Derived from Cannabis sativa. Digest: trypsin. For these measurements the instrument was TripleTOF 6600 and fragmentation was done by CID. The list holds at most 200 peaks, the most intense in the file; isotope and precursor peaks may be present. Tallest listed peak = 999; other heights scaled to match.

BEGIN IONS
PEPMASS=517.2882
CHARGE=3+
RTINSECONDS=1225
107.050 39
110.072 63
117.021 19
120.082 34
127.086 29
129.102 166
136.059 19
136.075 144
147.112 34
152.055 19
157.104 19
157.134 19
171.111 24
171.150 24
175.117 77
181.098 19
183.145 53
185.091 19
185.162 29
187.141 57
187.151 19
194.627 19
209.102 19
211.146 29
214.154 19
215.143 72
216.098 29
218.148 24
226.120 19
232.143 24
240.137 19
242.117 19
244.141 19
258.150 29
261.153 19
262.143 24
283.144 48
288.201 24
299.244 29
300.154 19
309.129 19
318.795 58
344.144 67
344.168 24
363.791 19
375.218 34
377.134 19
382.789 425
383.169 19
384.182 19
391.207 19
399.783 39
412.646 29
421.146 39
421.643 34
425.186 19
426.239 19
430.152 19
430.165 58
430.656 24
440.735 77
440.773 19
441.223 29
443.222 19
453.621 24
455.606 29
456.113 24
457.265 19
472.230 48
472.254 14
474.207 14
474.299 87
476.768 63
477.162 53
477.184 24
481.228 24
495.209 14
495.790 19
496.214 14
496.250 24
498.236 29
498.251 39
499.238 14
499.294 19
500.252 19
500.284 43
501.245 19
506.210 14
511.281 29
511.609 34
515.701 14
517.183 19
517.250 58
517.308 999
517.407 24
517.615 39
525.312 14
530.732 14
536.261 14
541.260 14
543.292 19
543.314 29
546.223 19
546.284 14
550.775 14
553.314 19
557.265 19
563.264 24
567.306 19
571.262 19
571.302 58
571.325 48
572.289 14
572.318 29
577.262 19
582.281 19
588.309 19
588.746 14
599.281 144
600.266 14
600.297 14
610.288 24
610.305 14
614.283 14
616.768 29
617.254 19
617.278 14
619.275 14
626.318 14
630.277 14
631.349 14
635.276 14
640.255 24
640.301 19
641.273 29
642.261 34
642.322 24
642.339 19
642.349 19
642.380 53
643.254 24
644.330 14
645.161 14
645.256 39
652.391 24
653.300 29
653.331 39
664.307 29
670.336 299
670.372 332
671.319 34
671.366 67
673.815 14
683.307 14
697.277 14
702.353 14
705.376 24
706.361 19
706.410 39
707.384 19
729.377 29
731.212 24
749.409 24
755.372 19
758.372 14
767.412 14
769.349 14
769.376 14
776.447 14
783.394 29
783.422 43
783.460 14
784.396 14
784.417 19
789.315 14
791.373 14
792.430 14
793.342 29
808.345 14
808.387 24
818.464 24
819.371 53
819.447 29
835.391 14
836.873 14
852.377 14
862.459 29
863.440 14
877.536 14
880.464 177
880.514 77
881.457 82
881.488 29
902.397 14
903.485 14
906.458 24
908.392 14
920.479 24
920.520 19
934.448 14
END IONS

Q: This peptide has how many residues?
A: Peptide length = 14 residues.

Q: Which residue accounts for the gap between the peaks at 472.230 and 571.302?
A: The interval measures 99.072 and matches valine (V), residue mass 99.068.

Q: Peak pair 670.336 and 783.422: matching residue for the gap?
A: The residue mass of leucine or isoleucine (L/I) is 113.084, which matches the gap of 113.086.

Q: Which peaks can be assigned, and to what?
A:
670.372 b6
670.336 y6
880.464 y8
599.281 y5
175.117 y1
440.735 y8(2+)
880.514 b8
344.144 int VED
110.072 H immonium
571.302 b5
642.380 a6
472.230 b4
783.422 y7
653.331 y12-NH3(2+)
375.218 b7-H2O(2+)
511.609 p-NH3(3+)
211.146 b2-NH3
441.223 y3
498.236 y4
511.281 p-H2O(3+)
543.314 a5
653.300 y6-NH3
862.459 y8-H2O
749.409 b7-H2O
588.309 y11-H2O(2+)
499.238 y4 iso1
702.353 y13-H2O(2+)
863.440 y8-NH3

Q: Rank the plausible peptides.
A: KVEDVVPIATGHER
ID confidence: very strong